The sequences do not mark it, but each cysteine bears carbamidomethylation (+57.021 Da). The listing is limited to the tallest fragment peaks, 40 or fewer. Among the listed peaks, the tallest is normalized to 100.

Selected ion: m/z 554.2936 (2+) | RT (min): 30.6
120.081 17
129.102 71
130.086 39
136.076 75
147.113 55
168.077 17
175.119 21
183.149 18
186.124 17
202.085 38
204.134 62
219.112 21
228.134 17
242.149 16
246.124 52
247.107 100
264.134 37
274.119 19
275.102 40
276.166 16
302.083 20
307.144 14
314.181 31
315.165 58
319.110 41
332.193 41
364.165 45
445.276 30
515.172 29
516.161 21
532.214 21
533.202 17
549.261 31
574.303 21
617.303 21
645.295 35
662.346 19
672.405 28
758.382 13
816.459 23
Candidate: QYGSGGLLQGK (prob. 0.99)
Modified residues: none
Molecular formula: C48H78N14O16
Calculated mass: 1106.5720 Da
Precursor error: +0.6 ppm
Intensity explained: 57%
Backbone bonds with an ion: 6 of 10
Protein's organism: Proteus mirabilis
Observed mass: 1106.573 Da
Order taken from the database: Q1-Y2, G3-S4, G5-L7
Assignments:
m/z 136.076: Imm-Y
m/z 129.102: y1-H2O
m/z 204.134: y2
m/z 315.165: y3-NH3
m/z 147.113: y1
m/z 332.193: y3
m/z 275.102: b2-NH3
m/z 130.086: y1-NH3
m/z 264.134: a2
m/z 645.295: b7-H2O
m/z 314.181: y3-H2O
m/z 445.276: y4
m/z 672.405: y7
m/z 816.459: y9
m/z 532.214: b6-H2O
m/z 274.119: b2-H2O
m/z 186.124: y2-H2O
m/z 228.134: int(GGL)
m/z 533.202: b6-NH3
m/z 242.149: int(LQ)
m/z 758.382: b8-H2O

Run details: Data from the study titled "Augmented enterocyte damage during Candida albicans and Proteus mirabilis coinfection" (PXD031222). Organisms in this study: Candida albicans and Proteus mirabilis HI4320. Sample conditions: strain: HI4320; medium: KBM cell culture medium; treatment: none (unconditioned medium); time: 5 h. Peptides were produced with trypsin as the protease. The instrument was Q Exactive HF.